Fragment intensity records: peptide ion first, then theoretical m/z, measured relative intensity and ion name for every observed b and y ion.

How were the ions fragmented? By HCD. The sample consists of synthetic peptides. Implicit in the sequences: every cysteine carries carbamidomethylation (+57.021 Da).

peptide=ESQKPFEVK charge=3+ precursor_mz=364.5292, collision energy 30
147.113	55	y1
246.181	60	y2
310.176	30	y5(2+)
374.224	10	y6(2+)
375.224	19	y3
473.235	21	b4
473.237	21	b8(2+)
481.769	2	y8(2+)
522.292	29	y4
619.345	100	y5
717.357	1	b6
747.440	6	y6

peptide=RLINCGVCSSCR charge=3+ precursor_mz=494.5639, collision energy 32
175.119	25	y1
249.163	4	b4(2+)
255.110	1	y4(2+)
270.192	4	b2
329.179	5	b5(2+)
335.126	6	y5(2+)
357.689	3	b6(2+)
383.277	14	b3
407.224	1	b7(2+)
422.182	12	y3
497.319	16	b4
509.214	36	y4
657.350	6	b5
669.244	100	y5
714.372	60	b6
768.313	9	y6
813.440	17	b7
825.334	7	y7

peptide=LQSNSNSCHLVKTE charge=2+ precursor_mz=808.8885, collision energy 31
148.060	5	y1
242.150	100	b2
249.108	23	y2
329.182	12	b3
377.203	97	y3
443.225	5	b4
476.271	35	y4
571.256	5	b10(2+)
589.356	5	y5
684.838	4	b12(2+)
688.317	31	y12(2+)
726.414	8	y6
735.362	27	b13(2+)
752.346	14	y13(2+)
886.445	5	y7
973.477	7	y8
1028.421	16	b9
1087.520	4	y9
1141.505	25	b10
1174.552	16	y10
1240.574	40	b11
1288.595	15	y11
1375.627	64	y12

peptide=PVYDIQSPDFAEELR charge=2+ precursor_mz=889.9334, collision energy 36
175.119	21	y1
197.128	84	b2
288.203	30	y2
360.192	16	b3
417.246	14	y3
475.219	100	b4
488.740	1	y8(2+)
532.256	1	y9(2+)
546.288	5	y4
588.303	7	b5
617.325	10	y5
716.361	3	b6
764.394	79	y6
879.421	8	y7
976.473	71	y8
1063.505	68	y9
1191.564	45	y10
1304.648	27	y11
1419.675	17	y12
1582.738	14	y13
1681.807	1	y14

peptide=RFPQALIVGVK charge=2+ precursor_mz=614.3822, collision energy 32
147.113	95	y1
246.181	29	y2
300.666	12	b5(2+)
303.203	76	y3
304.177	9	b2
357.208	24	b6(2+)
402.271	48	y4
413.750	36	b7(2+)
462.797	5	y9(2+)
463.285	16	b8(2+)
491.795	21	b9(2+)
515.355	12	y5
529.288	7	b4
536.332	2	y10(2+)
541.329	2	b10(2+)
600.325	32	b5
628.439	4	y6
699.476	4	y7
713.409	70	b6
826.493	82	b7
924.588	12	y9
925.562	52	b8
982.583	100	b9
1071.656	6	y10
1081.652	51	b10